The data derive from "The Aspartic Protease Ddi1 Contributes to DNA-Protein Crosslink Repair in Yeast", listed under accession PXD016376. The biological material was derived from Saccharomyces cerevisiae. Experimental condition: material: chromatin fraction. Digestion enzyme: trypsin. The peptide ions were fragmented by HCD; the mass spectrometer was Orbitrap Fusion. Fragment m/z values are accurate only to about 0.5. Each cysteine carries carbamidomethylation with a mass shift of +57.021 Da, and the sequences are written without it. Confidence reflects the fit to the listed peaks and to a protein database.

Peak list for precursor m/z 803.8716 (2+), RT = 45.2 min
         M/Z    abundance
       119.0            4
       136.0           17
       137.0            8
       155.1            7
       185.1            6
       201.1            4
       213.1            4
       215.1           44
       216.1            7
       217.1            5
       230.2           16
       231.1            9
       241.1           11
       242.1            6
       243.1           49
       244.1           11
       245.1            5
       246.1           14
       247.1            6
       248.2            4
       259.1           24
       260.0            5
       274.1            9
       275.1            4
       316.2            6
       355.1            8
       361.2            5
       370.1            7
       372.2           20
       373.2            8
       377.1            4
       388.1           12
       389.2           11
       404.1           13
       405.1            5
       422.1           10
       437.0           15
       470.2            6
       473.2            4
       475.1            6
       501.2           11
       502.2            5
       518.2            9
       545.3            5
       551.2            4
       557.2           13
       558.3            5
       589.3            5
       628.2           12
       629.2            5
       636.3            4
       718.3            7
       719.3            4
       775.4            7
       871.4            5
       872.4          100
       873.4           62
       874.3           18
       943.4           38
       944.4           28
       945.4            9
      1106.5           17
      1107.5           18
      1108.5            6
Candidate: LEEEYAPFASDAEK(+8.01) (confidence 0.99)
Chemical formula: C65[13C]6H103N13[15N]2O27
Theoretical neutral mass: 1605.7290 Da
Mass error: -0.2 ppm
Bonds covered: 11 of 13
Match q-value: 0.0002
Protein's organism: Saccharomyces cerevisiae
Order not shown by the fragments: L1-E2, A12-E13
Marked peaks:
  136.0 Y immonium
  155.1 y_1
  215.1 a_2
  243.1 b_2
  355.1 y_3
  372.2 b_3
  388.1 y_7^2
  437.0 y_8^2
  470.2 y_4
  473.2 a_4
  501.2 b_4
  502.2 b_4 isotope
  557.2 y_5
  558.3 y_5 isotope
  628.2 y_6
  629.2 y_6 isotope
  636.3 a_5
  775.4 y_7
  872.4 y_8
  873.4 y_8 isotope
  943.4 y_9
  944.4 y_9 isotope
  1106.5 y_10